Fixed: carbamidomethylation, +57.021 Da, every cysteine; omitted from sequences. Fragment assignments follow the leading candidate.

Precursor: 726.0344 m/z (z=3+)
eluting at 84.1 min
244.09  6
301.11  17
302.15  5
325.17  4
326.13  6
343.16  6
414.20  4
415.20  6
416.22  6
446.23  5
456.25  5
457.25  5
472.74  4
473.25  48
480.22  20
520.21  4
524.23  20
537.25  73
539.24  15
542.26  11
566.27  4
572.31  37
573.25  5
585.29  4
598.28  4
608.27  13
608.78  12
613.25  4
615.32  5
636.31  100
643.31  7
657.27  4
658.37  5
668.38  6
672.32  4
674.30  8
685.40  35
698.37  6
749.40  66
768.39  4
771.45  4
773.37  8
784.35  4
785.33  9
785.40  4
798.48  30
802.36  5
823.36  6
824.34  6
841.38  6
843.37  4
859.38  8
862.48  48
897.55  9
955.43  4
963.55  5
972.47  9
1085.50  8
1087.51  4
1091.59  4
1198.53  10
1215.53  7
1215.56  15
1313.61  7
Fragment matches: internal-NE = 244.09, b3 = 301.11, internal-NEV = 343.16, b4 = 414.20, y4-CH4SO = 416.22, internal-INEV = 456.25, y5-CH4SO = 473.25, y4 = 480.22, y5-NH3 = 520.21, y5 = 537.25, b5 = 542.26, y6-CH4SO = 572.31, y6 = 636.31, b6 = 643.31, y7-CH4SO = 685.40, y7 = 749.40, y8-CH4SO = 798.48, b8-H2O = 841.38, b8 = 859.38, y8 = 862.48, y9-CH4SO = 897.55, b9-NH3 = 955.43, b9 = 972.47, b11-NH3 = 1198.53, b11 = 1215.56
First choice: DANLQTSEINEVILVGGM(ox)TR
Reliability: confident, 99%
Molecular formula: C90H154N26O34S | Calculated monoisotopic mass: 2175.0841 Da | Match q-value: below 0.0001 | Measured neutral mass: 2175.081 Da | Order not shown by the fragments: D1-N3, S7-E8, N10-E11, G17-R20

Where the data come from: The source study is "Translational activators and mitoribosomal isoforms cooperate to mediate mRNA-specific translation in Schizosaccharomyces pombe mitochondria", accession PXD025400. Organism of origin: Schizosaccharomyces pombe 927. Recorded for this sample: material: mitochondria; extract: anti-cMyc immunoprecipitate. Protease for the digest: trypsin. Mass spectrometer: timsTOF Pro.